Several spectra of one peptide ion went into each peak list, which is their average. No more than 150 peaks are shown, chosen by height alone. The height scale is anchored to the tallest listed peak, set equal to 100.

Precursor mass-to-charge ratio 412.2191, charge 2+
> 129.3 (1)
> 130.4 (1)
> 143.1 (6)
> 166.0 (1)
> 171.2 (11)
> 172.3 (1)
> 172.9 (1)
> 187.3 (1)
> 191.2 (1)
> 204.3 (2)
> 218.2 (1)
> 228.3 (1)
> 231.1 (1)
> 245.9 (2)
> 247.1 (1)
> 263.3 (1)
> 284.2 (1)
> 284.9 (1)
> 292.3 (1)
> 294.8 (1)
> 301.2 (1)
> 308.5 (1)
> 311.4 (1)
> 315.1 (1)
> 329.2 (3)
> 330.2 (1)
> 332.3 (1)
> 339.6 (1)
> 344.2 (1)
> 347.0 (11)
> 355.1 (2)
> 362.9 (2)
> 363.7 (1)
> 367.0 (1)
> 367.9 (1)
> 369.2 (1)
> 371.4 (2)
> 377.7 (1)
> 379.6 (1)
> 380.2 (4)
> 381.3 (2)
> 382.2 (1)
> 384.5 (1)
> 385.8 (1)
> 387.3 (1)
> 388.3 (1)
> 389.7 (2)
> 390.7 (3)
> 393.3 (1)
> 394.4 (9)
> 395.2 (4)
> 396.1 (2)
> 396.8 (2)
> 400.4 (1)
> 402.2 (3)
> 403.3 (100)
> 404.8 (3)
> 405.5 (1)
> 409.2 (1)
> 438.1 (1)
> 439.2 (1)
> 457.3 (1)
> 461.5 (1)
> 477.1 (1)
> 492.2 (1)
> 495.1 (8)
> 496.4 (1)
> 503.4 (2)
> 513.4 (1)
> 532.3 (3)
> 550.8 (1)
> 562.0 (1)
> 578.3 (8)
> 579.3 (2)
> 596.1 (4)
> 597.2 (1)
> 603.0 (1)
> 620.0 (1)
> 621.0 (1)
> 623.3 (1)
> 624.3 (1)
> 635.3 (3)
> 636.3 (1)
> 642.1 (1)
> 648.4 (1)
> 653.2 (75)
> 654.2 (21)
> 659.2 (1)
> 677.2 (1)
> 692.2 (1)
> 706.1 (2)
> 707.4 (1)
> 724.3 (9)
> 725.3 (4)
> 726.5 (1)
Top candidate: VAGTGAYGK
Posterior probability: 0.99
Could also be: none found
Mods: none
Explained intensity: 72%
Protein match: Putative uric acid sigma-54-dependent transcriptional regulator UacR (uacR, Q46802)
Residues: 42-50
Organism: Escherichia coli
Residues the ladder does not order: G5-K9
Marked peaks: 143.1 is a2, 171.2 is b2, 329.2 is b4, 362.9 is y8^2, 403.3 is prec-H2O^2, 495.1 is y5, 578.3 is y6-H2O, 596.1 is y6, 597.2 is y6 13C, 635.3 is y7-H2O, 636.3 is y7-H2O 13C, 653.2 is y7, 654.2 is y7 13C, 724.3 is y8, 725.3 is y8 13C

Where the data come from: The sample is from Escherichia coli. Dissociation method: CID. Fragment m/z values are accurate only to about 0.5.